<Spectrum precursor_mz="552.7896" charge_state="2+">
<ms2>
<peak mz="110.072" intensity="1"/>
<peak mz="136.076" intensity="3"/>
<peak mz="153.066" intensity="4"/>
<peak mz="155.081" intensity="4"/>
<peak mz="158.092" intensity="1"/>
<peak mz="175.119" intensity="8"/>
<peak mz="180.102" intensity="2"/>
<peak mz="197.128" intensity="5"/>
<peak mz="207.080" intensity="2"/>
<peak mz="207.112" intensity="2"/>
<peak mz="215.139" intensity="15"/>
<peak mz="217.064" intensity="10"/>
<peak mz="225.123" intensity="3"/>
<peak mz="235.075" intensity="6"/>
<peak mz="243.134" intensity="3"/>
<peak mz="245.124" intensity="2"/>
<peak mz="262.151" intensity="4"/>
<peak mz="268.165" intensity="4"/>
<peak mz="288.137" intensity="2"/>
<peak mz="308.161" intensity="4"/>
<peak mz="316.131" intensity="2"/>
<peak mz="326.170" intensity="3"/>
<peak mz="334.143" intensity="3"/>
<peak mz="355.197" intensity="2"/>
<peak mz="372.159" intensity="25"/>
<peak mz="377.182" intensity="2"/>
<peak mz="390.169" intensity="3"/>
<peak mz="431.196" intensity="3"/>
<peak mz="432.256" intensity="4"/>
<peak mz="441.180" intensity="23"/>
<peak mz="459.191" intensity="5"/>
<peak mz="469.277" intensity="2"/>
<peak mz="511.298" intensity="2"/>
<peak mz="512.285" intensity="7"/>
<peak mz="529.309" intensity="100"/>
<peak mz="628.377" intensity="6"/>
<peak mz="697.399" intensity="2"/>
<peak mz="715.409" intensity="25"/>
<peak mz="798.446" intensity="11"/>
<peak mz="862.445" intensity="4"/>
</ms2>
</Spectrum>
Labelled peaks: 175.119 is y1 +R, 262.151 is y2 +S, 432.256 is y4 +GI, 529.309 is y5 +P, 628.377 is y6 +V, 715.409 is y7 +S, 862.445 is y8 +M(+15.99), 243.134 is b2 +EL, 390.169 is b3 +M(+15.99), 158.092 is y1-NH3, 245.124 is y2-NH3, 511.298 is y5-H2O, 512.285 is y5-NH3, 697.399 is y7-H2O, 798.446 is y8-CH4SO, 225.123 is b2-H2O, 326.170 is b3-CH4SO, 372.159 is b3-H2O, 459.191 is b4-H2O, 215.139 is a2, 155.081 is PG internal, 197.128 is VP internal, 207.080 is M(+15.99)S-CO internal, 217.064 is M(+15.99)S-H2O internal, 235.075 is M(+15.99)S internal, 268.165 is PGI internal, 316.131 is M(+15.99)SV-H2O internal, 334.143 is M(+15.99)SV internal, 355.197 is PGIS internal, 431.196 is M(+15.99)SVP internal
Putative IDs:
1. ELM(+15.99)SVPGISR - 0.99
Theoretical neutral mass: 1103.5645 Da | Error: +0.1 ppm | Cleavages seen: 7 of 9 | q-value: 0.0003 | Neutral mass: 1103.565 Da | Order taken from the database: E1-L2, G7-I8

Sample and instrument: Species in the dataset: Spodoptera frugiperda and Trichoplusia ni. Sample conditions: strain: Sf21; material: cells; extract: tryptic peptides, high pH reversed-phase prefractionated; method: MaxQuant Andromeda peak list, HCD FTMS. Digestion of the proteins employed trypsin. Charge deconvolution was applied to those fragments whose charge was readable.